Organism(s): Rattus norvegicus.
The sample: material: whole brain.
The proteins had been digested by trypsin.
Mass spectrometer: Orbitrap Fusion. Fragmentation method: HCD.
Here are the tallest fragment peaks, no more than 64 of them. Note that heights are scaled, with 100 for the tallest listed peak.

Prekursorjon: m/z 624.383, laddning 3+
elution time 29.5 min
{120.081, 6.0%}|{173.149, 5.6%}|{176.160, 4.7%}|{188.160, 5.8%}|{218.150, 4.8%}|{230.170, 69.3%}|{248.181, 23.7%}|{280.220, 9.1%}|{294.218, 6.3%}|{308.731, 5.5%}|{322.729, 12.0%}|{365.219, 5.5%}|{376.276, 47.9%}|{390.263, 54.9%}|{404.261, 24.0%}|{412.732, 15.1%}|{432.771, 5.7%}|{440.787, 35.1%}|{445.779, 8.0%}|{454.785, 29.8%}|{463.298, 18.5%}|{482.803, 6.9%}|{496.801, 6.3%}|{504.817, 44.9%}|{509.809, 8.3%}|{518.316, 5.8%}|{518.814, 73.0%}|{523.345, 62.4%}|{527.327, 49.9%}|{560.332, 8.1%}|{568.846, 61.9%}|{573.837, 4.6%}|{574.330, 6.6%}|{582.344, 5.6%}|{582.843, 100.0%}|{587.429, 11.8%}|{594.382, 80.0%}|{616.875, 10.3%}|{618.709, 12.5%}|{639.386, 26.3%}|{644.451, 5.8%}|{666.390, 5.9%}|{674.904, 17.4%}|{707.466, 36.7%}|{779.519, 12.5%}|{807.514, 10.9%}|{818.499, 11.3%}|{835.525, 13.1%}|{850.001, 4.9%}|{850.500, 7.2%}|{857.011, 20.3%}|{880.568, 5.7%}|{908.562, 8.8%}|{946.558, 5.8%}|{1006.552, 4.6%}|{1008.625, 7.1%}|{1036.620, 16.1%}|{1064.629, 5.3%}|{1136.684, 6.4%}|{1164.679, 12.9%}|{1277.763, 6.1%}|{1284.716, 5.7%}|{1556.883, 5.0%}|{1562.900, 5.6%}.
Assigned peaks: 120.08 (immonium F), 230.17 (cleaved tag), 294.22 (b(1)²⁺), 322.73 (b(2)²⁺), 376.28 (y(1)), 404.26 (b(3)²⁺), 445.78 (b(4)-H2O²⁺), 454.79 (b(4)²⁺), 509.81 (b(5)-H2O²⁺), 518.81 (b(5)²⁺), 523.35 (y(2)), 573.84 (b(6)-H2O²⁺), 574.33 (b(6)-NH3²⁺), 582.84 (b(6)²⁺), 587.43 (b(1)), 594.38 (y(3)), 618.71 (precursor-NH3³⁺), 639.39 (b(7)²⁺), 644.45 (b(2)), 666.39 (b(8)-NH3²⁺), 674.90 (b(8)²⁺), 707.47 (y(4)), 779.52 (a(3)), 807.51 (b(3)), 818.50 (y(5)-NH3), 835.53 (y(5)), 880.57 (a(4)), 908.56 (b(4)), 946.56 (y(6)-NH3), 1008.63 (a(5)), 1036.62 (b(5)), 1064.63 (y(7)), 1136.68 (a(6)), 1164.68 (b(6)), 1277.76 (b(7)), 1284.72 (y(9))
Likeliest peptide: [TMT6plex]-K[TMT6plex]GYTQQLAFK[TMT6plex]
Assignment confidence: 0.99
Modified residues: a TMT 6/10/11-plex tag on the N-terminus, a TMT 6/10/11-plex tag on K1 and a TMT 6/10/11-plex tag on K10
Molecular formula: C79[13C]12H146N17[15N]3O21
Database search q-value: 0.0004
Taxon: Rattus norvegicus